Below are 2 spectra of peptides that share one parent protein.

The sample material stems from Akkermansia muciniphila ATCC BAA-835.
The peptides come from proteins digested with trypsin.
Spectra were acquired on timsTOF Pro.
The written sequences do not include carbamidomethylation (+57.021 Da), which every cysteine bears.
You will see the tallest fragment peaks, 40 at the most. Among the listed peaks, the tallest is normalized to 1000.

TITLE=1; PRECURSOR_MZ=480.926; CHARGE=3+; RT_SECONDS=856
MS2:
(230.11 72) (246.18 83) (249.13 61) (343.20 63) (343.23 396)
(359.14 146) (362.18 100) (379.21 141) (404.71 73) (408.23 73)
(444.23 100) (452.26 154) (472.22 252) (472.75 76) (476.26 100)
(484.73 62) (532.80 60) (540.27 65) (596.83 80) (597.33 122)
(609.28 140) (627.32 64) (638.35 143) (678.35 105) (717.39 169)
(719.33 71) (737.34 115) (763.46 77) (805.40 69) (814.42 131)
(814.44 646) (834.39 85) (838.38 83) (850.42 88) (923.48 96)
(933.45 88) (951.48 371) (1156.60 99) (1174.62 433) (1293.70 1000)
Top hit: FTQIHPTCIPVK
Assignment confidence: 99%
Alternatives: n/a
Marked peaks: {"int. TQ": 230.11, "y2": 246.18, "b2": 249.13, "int. TQI": 343.20, "y3": 343.23, "int. QIH": 379.21, "b7-NH3 2+": 404.71, "int. PTCI": 472.22, "y8 2+": 476.26, "y9 2+": 532.80, "y10 2+": 596.83, "b5": 627.32, "y11-H2O 2+": 638.35, "y6": 717.39, "y7": 814.44, "y10-H2O": 1174.62, "y11": 1293.70}

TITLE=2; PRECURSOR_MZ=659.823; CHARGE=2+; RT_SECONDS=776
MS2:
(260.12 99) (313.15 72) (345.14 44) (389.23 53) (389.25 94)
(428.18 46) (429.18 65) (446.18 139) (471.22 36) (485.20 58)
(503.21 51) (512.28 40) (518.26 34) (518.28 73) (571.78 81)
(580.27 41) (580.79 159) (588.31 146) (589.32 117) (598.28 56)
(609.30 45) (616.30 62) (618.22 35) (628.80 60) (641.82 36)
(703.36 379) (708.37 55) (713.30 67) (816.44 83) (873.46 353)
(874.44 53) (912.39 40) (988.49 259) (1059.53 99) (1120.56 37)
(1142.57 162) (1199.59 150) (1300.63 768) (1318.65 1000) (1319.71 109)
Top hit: TGTADGINAELEK
Assignment confidence: 99%
Alternatives: n/a
Marked peaks: {"b3": 260.12, "b4-H2O": 313.15, "int. GTAD": 345.14, "y3": 389.23, "b5-H2O": 428.18, "b5": 446.18, "b6-H2O": 485.20, "b6": 503.21, "y4": 518.28, "y11-H2O 2+": 571.78, "y11 2+": 580.79, "y5": 589.32, "b7-H2O": 598.28, "y12 2+": 609.30, "b7": 616.30, "y6": 703.36, "b8-NH3": 713.30, "y7": 816.44, "y8": 873.46, "b10-H2O": 912.39, "y9": 988.49, "y10": 1059.53, "y11-H2O": 1142.57, "y12-H2O": 1199.59, "p": 1318.65}

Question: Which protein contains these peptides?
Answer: succinate dehydrogenase (Amuc_0985, B2UQS9).

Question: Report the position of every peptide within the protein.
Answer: FTQIHPTCIPVK (270-281), TGTADGINAELEK (558-570).

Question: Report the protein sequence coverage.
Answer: 25 of 652 residues covered (4%).